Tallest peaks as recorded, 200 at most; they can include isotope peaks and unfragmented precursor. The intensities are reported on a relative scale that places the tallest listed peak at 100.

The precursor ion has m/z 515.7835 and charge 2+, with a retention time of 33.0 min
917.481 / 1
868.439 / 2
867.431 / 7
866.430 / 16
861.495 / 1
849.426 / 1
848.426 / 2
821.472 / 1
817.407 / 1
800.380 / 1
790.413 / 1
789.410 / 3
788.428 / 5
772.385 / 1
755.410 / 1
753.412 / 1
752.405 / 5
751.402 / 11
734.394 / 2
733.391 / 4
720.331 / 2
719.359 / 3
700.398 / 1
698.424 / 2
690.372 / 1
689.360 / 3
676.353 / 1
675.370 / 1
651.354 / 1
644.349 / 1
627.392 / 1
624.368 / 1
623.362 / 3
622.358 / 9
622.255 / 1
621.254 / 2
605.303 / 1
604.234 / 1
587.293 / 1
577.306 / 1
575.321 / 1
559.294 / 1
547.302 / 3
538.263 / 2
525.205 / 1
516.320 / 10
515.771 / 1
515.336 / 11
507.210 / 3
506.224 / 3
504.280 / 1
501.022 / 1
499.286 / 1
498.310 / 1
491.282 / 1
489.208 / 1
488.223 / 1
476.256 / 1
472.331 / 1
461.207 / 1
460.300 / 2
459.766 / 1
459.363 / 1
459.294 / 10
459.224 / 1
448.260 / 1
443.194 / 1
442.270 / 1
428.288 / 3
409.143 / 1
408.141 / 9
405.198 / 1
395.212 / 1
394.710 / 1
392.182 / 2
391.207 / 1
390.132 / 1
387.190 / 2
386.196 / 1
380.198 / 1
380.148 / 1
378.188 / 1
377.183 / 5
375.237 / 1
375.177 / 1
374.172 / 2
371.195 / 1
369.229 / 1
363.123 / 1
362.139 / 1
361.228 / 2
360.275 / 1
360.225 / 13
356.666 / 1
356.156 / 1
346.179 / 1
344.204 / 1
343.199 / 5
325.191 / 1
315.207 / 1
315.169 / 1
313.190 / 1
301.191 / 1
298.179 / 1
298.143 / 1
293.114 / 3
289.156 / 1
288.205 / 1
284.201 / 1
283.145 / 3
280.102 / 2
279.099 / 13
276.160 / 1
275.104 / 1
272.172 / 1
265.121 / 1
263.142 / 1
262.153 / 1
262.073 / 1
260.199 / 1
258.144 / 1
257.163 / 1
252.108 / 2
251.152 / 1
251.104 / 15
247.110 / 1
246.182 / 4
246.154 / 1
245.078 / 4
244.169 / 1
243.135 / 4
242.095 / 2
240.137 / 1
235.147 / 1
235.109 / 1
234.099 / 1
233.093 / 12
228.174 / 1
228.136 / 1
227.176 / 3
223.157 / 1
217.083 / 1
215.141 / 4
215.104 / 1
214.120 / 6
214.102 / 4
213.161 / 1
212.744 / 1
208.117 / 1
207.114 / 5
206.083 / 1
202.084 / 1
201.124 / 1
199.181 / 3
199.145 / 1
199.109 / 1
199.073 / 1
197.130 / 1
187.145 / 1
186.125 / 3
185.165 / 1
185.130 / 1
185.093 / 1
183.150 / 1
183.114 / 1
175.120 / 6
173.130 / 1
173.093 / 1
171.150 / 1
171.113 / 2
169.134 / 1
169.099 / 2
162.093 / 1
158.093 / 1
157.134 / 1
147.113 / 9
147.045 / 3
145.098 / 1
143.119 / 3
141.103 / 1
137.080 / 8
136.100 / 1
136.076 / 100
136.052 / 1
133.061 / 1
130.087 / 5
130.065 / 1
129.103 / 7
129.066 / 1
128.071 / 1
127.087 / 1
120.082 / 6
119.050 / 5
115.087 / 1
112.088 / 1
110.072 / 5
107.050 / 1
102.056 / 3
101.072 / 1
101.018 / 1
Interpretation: LEVNAETVR
Confidence: high, 90%
Modifications: none
Elemental formula: C43H75N13O16
Monoisotopic mass: 1029.5455 Da
Error: +6.8 ppm
Intensity explained: 6%
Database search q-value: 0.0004
Observed mass: 1029.552 Da
Order not shown by the fragments: T7-V8
Peak labels: {"175.120": "y1", "788.428": "y7", "215.141": "a2", "243.135": "b2", "102.056": "imm(E)", "689.360": "y6", "575.321": "y5", "504.280": "y4", "917.481": "y8", "158.093": "y1-NH3", "375.237": "y3", "257.163": "y2-NH3", "112.088": "imm(R-NH3)"}
Likely interfering peptide: YDEYVNVK, charge 2, m/z 515.25; its peaks: y1 147.113, y2 246.182, b2 279.099, y3 360.225, b3 408.141, y4 459.294, y5 622.358, y6 751.402, y7 866.430

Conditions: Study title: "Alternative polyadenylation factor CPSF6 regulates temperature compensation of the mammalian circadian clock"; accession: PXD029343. The sample analysed here came from Homo sapiens. Conditions of this sample: strain: U-2 OS; material: cells. For digestion, trypsin was used. Mass spectrometer: Q Exactive HF. Fragmentation method: HCD.